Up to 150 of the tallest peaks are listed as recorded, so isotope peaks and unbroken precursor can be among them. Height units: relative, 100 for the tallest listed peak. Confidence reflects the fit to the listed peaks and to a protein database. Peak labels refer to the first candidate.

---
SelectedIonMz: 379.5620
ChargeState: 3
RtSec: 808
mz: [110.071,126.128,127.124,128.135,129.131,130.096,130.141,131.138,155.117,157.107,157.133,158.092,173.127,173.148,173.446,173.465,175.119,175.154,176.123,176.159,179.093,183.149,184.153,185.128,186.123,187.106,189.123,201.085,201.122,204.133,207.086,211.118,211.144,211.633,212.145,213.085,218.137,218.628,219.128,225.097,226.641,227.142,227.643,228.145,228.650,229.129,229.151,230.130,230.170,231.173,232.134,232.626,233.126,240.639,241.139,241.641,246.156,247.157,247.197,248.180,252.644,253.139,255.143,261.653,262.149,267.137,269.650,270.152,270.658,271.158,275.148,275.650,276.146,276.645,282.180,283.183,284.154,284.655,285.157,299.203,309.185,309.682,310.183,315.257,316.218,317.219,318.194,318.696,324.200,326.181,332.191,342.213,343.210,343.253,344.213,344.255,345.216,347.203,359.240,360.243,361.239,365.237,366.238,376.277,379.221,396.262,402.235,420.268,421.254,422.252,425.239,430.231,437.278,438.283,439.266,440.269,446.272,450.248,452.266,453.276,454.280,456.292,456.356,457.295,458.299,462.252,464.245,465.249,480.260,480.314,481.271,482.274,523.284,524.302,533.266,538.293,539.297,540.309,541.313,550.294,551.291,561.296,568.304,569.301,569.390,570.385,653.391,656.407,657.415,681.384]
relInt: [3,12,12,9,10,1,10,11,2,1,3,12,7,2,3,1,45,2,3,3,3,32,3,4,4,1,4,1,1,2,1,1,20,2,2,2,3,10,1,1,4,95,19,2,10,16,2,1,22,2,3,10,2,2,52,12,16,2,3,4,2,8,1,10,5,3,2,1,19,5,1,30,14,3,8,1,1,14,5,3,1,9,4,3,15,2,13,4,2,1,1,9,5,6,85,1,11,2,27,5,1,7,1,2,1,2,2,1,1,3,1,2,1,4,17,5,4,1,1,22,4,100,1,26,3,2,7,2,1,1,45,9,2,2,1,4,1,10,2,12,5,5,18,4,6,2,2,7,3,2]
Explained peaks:
175.12: y(1) +R
246.16: y(2) +A
359.24: y(3) +L
456.29: y(4) +P
228.65: y(4)^2
656.41: y(6) +SL
344.21: b(1) +(+229.16)-N
481.27: b(2) +H
241.14: b(2)^2
568.30: b(3) +S
284.66: b(3)^2
681.38: b(4) +L
157.11: y(1)-H2O
158.09: y(1)-NH3
228.15: y(2)-H2O
229.13: y(2)-NH3
342.21: y(3)-NH3
438.28: y(4)-H2O
439.27: y(4)-NH3
464.25: b(2)-NH3
232.13: b(2)-H2O^2
232.63: b(2)-NH3^2
550.29: b(3)-H2O
275.65: b(3)-H2O^2
276.15: b(3)-NH3^2
332.19: b(4)-H2O^2
316.22: a(1)
453.28: a(2)
540.31: a(3)
653.39: a(4)
157.13: internal LA-CO
173.13: internal SL-CO
183.15: internal LP-CO
185.13: internal LA
201.12: internal SL
207.09: internal HS-H2O
211.14: internal LP
225.10: internal HS
282.18: internal PLA
110.07: imm(H)
230.17: intact tag
126.13: tag reporter
127.12: tag reporter
128.14: tag reporter
129.13: tag reporter
130.14: tag reporter
131.14: tag reporter
176.12: y(1)+i
184.15: internal LP-CO+i
212.15: internal LP+i
229.15: y(4)^2+i
230.13: y(2)-NH3+i
231.17: intact tag+i
233.13: b(2)-NH3^2+i
241.64: b(2)^2+i
247.16: y(2)+i
276.65: b(3)-NH3^2+i
283.18: internal PLA+i
285.16: b(3)^2+i
317.22: a(1)+i
345.22: b(1)+i
360.24: y(3)+i
440.27: y(4)-NH3+i
454.28: a(2)+i
457.30: y(4)+i
458.30: y(4)+2i
465.25: b(2)-NH3+i
482.27: b(2)+i
541.31: a(3)+i
657.42: y(6)+i
Sequence: (+229.16)-NHSLPLAR (very strong, 99%)
Modified residues: a TMT 6/10/11-plex tag on the N-terminus
Formula: C47[13C]4H86N15[15N]O13
Calculated mass: 1135.6665 Da
Bond coverage: 7 of 7
Measured neutral mass: 1135.664 Da
Stretches of unproven order: none

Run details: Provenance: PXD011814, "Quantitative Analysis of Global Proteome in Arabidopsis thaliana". Organism of origin: Arabidopsis thaliana. The sample: material: seedling. The proteins underwent trypsin digestion. Instrument = Q Exactive; fragmentation = HCD.